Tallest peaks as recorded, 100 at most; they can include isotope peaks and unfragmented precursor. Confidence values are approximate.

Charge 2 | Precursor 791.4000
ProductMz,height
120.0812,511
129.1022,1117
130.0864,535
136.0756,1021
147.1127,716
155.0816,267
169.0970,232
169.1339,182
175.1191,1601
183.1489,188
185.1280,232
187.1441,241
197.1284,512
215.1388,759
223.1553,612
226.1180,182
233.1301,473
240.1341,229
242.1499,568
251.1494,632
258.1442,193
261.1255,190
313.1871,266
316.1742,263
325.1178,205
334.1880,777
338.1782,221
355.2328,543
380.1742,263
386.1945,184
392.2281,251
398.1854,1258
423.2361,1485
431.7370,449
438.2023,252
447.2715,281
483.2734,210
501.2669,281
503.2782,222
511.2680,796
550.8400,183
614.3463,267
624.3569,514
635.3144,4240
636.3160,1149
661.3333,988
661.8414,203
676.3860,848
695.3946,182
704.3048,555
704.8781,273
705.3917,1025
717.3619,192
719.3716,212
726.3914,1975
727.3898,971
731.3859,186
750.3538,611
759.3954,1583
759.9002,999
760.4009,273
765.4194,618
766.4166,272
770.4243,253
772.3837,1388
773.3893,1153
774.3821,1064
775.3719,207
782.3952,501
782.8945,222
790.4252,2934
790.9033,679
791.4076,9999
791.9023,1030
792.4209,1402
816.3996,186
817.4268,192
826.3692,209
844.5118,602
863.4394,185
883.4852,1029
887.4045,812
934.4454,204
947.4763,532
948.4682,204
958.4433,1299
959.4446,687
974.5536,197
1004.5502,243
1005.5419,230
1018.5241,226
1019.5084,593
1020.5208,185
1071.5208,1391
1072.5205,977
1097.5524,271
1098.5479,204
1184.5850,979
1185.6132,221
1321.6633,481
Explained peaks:
175.1191 y1
423.2361 y3
635.3144 y5
750.3538 y6
887.4045 y7
958.4433 y8
1071.5208 y9
1184.5850 y10
1321.6633 y11
661.3333 y11^2+
261.1255 b2
398.1854 b3
511.2680 b4
624.3569 b5
695.3946 b6
947.4763 b8
197.1284 b2-CH4SO
334.1880 b3-CH4SO
380.1742 b3-H2O
447.2715 b4-CH4SO
233.1301 a2
483.2734 a4
759.3954 prec-CH4SO^2+
782.3952 prec-H2O^2+
120.0812 F immonium
636.3160 y5 isotope
759.9002 prec-CH4SO^2+ isotope
760.4009 prec-CH4SO^2+ 2nd isotope
782.8945 prec-H2O^2+ isotope
959.4446 y8 isotope
1072.5205 y9 isotope
Proposed sequence: M(ox)IHLLAHDPDFTR (90%)
Mods: oxidation on M1; Chemical formula: C70H108N20O20S; Theoretical neutral mass: 1580.7769 Da; Matched intensity: 38%; Cleavages seen: 9 of 12; From protein: Sister chromatid cohesion protein PDS5 homolog A (PDS5A, Q29RF7); Organism: Homo sapiens; Measured neutral mass: 1580.785 Da; Stretches of unproven order: M1-I2, P9-D10, F11-T12

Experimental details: The sample analysed here came from Homo sapiens. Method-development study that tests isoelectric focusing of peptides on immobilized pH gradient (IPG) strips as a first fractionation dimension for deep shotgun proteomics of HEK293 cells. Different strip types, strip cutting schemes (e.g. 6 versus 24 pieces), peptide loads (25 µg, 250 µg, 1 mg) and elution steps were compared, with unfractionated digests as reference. Fragmentation used: HCD.